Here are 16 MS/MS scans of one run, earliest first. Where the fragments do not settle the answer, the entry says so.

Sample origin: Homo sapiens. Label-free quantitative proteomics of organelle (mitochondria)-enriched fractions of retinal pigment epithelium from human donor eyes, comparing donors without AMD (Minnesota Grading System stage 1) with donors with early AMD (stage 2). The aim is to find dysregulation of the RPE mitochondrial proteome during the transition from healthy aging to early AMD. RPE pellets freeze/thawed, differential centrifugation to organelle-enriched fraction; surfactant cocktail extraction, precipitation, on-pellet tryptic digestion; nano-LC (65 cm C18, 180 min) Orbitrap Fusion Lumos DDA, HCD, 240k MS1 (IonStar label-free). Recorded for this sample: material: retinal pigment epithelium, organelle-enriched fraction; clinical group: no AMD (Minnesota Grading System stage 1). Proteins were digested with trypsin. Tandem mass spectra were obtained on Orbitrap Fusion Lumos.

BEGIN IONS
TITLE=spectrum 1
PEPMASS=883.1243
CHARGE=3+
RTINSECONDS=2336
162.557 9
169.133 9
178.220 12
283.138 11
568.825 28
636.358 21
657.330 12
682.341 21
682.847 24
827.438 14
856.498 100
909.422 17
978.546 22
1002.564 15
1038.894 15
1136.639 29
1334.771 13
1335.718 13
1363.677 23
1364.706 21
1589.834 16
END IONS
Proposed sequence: STAQQELDGKPASPTPVIVASHTANK (about even)
Assigned peaks: y6 at 657.330, y8 at 827.438, y11 at 1136.639, y11 2+ at 568.825

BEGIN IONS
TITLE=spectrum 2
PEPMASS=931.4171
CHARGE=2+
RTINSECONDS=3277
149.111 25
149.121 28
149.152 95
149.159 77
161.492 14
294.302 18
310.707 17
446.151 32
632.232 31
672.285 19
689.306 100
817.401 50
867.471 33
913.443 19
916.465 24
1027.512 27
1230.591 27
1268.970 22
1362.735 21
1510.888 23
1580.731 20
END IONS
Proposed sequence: TNDDWWQVKPDENSK (highly likely)
Assigned peaks: y6 at 689.306, y7 at 817.401, y8 at 916.465, y10 at 1230.591, b4 at 446.151, b5 at 632.232, y6-NH3 at 672.285, y9-NH3 at 1027.512

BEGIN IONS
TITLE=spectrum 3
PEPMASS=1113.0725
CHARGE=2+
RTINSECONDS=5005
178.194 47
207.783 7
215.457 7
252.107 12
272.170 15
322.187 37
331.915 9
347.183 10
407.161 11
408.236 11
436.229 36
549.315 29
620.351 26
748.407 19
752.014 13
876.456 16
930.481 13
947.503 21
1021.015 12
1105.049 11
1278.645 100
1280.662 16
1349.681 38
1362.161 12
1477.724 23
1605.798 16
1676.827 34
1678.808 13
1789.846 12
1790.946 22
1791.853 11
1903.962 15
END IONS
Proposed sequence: ALHNLAQQAPEFSATQVFPR (highly likely)
Assigned peaks: y2 at 272.170, y11 at 1278.645, y12 at 1349.681, y14 at 1605.798, y15 at 1676.827, y17 at 1903.962, y18 2+ at 1021.015, b3 at 322.187, b4 at 436.229, b5 at 549.315, b6 at 620.351, b7 at 748.407, b9 at 947.503, b9-NH3 at 930.481, a4 at 408.236, internal-HN at 252.107

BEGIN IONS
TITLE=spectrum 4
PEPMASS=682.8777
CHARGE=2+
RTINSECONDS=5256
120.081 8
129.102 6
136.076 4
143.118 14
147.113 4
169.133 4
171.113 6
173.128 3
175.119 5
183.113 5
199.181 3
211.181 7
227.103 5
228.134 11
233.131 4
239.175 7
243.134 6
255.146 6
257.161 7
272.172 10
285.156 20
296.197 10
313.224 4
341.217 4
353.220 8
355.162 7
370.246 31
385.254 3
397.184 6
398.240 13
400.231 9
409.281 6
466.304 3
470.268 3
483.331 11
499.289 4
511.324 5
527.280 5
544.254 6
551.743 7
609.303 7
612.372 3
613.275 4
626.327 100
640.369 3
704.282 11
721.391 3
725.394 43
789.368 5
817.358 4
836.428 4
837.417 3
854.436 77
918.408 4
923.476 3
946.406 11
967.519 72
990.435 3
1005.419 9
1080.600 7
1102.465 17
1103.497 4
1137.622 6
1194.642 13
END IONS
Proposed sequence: GLGGLLEVPEQPR (almost certain)
Assigned peaks: y1 at 175.119, y2 at 272.172, y3 at 400.231, y5 at 626.327, y6 at 725.394, y7 at 854.436, y8 at 967.519, y9 at 1080.600, y10 at 1137.622, y11 at 1194.642, b2 at 171.113, b3 at 228.134, b4 at 285.156, b5 at 398.240, b6 at 511.324, b7 at 640.369, y2-NH3 at 255.146, y5-NH3 at 609.303, y7-H2O at 836.428, y7-NH3 at 837.417, a2 at 143.118, a4 at 257.161, a5 at 370.246, a6 at 483.331, a7 at 612.372, internal-PE at 227.103, internal-LE at 243.134, internal-LGGL at 341.217, internal-PEQ at 355.162

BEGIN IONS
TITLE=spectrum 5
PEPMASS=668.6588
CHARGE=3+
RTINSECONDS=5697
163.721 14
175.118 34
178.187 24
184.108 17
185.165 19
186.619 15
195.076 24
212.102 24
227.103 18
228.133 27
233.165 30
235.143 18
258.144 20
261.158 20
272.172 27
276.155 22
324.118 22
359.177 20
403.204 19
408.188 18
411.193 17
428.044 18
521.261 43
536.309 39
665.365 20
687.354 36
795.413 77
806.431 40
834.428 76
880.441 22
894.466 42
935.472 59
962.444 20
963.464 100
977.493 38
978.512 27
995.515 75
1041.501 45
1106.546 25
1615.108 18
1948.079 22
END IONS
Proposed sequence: YVRPGGGFEPNFM[Oxidation]LFEK (highly likely)
Assigned peaks: y2 at 276.155, y4 at 536.309, y8 at 1041.501, y8 2+ at 521.261, b7 at 687.354, b8 at 834.428, b9 at 963.464, y2-H2O at 258.144, y9-CH4SO at 1106.546, a2 at 235.143, a8 at 806.431, a9 at 935.472, internal-PGG at 212.102

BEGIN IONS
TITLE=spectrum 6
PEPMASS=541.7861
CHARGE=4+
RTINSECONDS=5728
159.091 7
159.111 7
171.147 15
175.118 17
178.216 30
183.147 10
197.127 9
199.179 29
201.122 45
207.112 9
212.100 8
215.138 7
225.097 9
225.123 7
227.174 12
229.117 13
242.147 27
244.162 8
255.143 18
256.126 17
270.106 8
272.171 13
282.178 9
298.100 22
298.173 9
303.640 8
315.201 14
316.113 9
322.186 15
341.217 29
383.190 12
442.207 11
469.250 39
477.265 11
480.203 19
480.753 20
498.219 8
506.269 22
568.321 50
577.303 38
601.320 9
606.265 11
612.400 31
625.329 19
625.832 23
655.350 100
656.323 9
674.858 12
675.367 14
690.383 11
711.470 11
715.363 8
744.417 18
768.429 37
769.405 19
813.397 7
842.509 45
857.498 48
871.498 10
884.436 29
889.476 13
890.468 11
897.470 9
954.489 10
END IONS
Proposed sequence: HSPFHLLAGLQDGTLAAYPR (highly likely)
Assigned peaks: y1 at 175.118, y2 at 272.171, y4 at 506.269, y5 at 577.303, y6 at 690.383, b2 at 225.097, b5 at 606.265, b5 2+ at 303.640, b9 2+ at 480.753, b11 2+ at 601.320, y2-NH3 at 255.143
Apparently also in the isolation window: EGELSVFFR [z=2] - b3 at 316.113, y2 at 322.186, y3 at 469.250, y4 at 568.321, y5 at 655.350, y6 at 768.429, y7 at 897.470

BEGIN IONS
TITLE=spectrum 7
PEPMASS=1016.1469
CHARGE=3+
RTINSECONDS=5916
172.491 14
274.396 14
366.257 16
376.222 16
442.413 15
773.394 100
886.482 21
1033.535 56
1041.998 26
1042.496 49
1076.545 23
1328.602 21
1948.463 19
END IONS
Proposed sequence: LGYETTDALPESSTC[Carbamidomethyl]SSTLFLPHYASAK (about even)
Assigned peaks: y4 at 376.222, y7 at 773.394, y8 at 886.482, y9 at 1033.535, y19 2+ at 1041.998, y19 2+ isotope at 1042.496

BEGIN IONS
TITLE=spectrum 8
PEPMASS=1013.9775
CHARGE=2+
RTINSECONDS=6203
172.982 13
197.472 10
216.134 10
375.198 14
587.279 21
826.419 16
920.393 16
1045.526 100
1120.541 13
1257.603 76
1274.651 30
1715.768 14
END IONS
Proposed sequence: ASC[Carbamidomethyl]GPPSLPDPTFLPDAER (highly likely)
Assigned peaks: y3 at 375.198, y5 at 587.279, y9 at 1045.526, y11 at 1257.603, y15 2+ at 826.419

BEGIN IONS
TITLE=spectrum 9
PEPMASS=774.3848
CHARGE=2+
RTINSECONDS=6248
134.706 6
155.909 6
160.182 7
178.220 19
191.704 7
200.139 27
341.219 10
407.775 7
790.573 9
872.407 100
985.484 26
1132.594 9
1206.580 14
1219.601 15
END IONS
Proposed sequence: VTQSFLPPGWEMR (highly likely)
Assigned peaks: y7 at 872.407, y8 at 985.484, y10 at 1219.601

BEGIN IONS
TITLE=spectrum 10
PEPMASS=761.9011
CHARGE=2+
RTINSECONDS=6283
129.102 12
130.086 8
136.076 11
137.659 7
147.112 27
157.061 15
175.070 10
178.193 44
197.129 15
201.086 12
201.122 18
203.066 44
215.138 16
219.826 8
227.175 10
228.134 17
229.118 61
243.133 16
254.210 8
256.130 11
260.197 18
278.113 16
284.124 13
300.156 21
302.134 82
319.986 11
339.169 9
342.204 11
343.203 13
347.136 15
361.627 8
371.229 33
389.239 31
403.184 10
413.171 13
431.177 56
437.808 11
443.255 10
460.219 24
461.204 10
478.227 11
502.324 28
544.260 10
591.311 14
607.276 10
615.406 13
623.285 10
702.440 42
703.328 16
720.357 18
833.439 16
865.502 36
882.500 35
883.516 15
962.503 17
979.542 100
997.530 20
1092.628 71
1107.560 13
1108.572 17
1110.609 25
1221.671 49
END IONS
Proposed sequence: SDVEINYSLIEIK (almost certain)
Assigned peaks: y1 at 147.112, y2 at 260.197, y3 at 389.239, y4 at 502.324, y5 at 615.406, y6 at 702.440, y7 at 865.502, y8 at 979.542, y9 at 1092.628, y10 at 1221.671, b2 at 203.066, b3 at 302.134, b4 at 431.177, b5 at 544.260, y1-H2O at 129.102, y1-NH3 at 130.086, y3-H2O at 371.229, b3-H2O at 284.124, b4-H2O at 413.171, a2 at 175.070, a4 at 403.184, internal-SL at 201.122, internal-EI-CO at 215.138, internal-LI at 227.175, internal-IN at 228.134, internal-VE at 229.118, internal-EI at 243.133, internal-NY at 278.113, internal-VEI at 342.204, internal-INYS at 478.227, imm(Y) at 136.076

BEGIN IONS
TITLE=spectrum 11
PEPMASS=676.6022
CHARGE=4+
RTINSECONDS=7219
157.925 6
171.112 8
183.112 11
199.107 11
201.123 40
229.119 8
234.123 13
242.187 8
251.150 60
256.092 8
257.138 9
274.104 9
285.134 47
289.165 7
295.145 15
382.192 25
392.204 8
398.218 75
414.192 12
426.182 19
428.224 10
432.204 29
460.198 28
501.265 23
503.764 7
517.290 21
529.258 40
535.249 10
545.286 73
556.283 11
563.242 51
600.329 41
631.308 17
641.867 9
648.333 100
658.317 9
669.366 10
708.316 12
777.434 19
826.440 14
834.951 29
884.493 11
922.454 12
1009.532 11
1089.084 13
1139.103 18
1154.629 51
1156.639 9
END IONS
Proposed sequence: EVPTTASSYVDSALKPLFQLQSGHK (highly likely)
Assigned peaks: y4 at 428.224, y5 at 556.283, y6 at 669.366, y10 at 1154.629, y11 2+ at 641.867, y14 2+ at 777.434, y15 2+ at 834.951, y16 2+ at 884.493, y18 2+ at 1009.532, y21 2+ at 1139.103, b2 at 229.119, y15-NH3 2+ at 826.440, a2 at 201.123, internal-DSA-H2O at 256.092, internal-DSA at 274.104

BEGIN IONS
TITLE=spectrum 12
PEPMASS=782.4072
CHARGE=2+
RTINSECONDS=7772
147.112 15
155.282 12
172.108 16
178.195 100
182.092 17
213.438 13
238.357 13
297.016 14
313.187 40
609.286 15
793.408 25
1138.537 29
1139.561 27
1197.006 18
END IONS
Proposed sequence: QAIIDMVLATEMTK (highly likely)
Assigned peaks: y1 at 147.112, y5 at 609.286, y7 at 793.408, y10 at 1138.537, b3 at 313.187, b2-H2O at 182.092, a2 at 172.108

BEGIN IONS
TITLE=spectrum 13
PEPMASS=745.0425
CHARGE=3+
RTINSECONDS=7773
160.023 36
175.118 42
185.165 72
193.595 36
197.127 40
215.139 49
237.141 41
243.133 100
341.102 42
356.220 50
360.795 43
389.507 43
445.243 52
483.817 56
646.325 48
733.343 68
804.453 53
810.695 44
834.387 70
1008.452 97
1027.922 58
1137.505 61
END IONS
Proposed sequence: ELLVSALQELESSTSNSPSNK (highly likely)
Assigned peaks: y4 at 445.243, y6 at 646.325, y7 at 733.343, y8 at 834.387, y10 at 1008.452, y11 at 1137.505, b2 at 243.133, b3 at 356.220, a2 at 215.139

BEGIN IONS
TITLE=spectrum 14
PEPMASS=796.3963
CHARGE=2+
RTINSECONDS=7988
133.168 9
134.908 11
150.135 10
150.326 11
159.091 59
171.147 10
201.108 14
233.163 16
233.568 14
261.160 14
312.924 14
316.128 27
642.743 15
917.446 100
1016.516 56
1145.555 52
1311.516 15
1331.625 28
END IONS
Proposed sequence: FLWEVGEAEAWVR (highly likely)
Assigned peaks: y8 at 917.446, y9 at 1016.516, y10 at 1145.555, y11 at 1331.625, b2 at 261.160, a2 at 233.163, internal-WE at 316.128, imm(W) at 159.091

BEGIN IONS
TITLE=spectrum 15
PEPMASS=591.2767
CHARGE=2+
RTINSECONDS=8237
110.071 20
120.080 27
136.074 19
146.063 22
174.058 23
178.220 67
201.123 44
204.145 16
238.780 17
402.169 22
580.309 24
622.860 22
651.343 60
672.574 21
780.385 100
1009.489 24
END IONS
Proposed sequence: [Acetyl]-MDIEAYLER (almost certain)
Assigned peaks: y4 at 580.309, y5 at 651.343, y6 at 780.385, b1 at 174.058, b3 at 402.169, a1 at 146.063, imm(Y) at 136.074

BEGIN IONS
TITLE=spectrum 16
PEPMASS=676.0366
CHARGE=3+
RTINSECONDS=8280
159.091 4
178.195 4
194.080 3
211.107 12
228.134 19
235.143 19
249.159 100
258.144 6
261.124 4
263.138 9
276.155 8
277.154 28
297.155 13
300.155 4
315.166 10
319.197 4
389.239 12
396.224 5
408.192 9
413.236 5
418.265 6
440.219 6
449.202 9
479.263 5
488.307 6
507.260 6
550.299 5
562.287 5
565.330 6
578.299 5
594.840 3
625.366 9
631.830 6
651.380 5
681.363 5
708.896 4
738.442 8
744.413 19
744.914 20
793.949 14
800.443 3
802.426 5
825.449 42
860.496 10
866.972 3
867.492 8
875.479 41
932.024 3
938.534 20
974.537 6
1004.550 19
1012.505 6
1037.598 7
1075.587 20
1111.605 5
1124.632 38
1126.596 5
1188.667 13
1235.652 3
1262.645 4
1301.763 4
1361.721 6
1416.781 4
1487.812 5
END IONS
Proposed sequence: YIYVADILAHEIHVLEK (almost certain)
Assigned peaks: y2 at 276.155, y3 at 389.239, y4 at 488.307, y5 at 625.366, y7 at 867.492, y8 at 1004.550, y9 at 1075.587, y10 at 1188.667, y10 2+ at 594.840, y11 at 1301.763, y11 2+ at 651.380, y12 at 1416.781, y12 2+ at 708.896, y13 at 1487.812, y13 2+ at 744.413, y14 2+ at 793.949, y15 2+ at 875.479, y16 2+ at 932.024, b2 at 277.154, b3 at 440.219, y2-H2O at 258.144, b15-H2O 2+ at 866.972, a2 at 249.159, internal-YV-CO at 235.143, internal-YV at 263.138, internal-ADI at 300.155, internal-ADIL at 413.236, internal-YVAD at 449.202, internal-EIHV at 479.263, y13 2+ isotope at 744.914